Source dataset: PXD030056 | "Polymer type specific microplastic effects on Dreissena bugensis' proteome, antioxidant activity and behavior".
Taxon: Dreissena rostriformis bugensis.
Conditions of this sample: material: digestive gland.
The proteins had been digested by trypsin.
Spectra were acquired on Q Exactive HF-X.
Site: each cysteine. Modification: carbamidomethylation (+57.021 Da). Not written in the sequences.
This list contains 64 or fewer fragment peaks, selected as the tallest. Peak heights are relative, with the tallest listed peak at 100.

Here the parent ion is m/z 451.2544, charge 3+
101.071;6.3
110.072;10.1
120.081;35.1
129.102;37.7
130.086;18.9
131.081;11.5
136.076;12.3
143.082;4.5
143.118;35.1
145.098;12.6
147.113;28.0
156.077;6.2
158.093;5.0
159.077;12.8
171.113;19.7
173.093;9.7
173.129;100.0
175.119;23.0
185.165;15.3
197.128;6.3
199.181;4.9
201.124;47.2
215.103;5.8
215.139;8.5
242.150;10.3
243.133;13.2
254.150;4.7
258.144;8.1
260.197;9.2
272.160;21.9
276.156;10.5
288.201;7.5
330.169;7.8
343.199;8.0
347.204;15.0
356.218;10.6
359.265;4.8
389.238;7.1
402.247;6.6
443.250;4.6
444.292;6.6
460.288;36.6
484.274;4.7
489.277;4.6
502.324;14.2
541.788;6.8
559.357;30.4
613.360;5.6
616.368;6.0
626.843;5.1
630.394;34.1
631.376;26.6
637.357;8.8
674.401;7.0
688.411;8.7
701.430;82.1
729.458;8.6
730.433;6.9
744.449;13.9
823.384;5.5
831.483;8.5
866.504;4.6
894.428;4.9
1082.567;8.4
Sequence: VAVDTTKYDVLK (confidence 99%)
Modifications: none; Elemental formula: C61H102N14O20; Theoretical neutral mass: 1350.7395 Da; Mass error: +1.4 ppm; Intensity explained: 21%; Bonds covered: 9 of 11; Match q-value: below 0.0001; Source protein: Transmembrane protein 143 (DPMN_176530, A0A9D4E8J1); Order not shown by the fragments: T6-K7, Y8-D9
Labelled peaks:
129.102: y1-H2O
143.118: a2
147.113: y1
171.113: b2
130.086: y1-NH3
136.076: imm(Y)
260.197: y2
637.357: y5
1082.567: y9
541.788: y9^2
626.843: y11^2
359.265: y3
484.274: y8^2
866.504: y7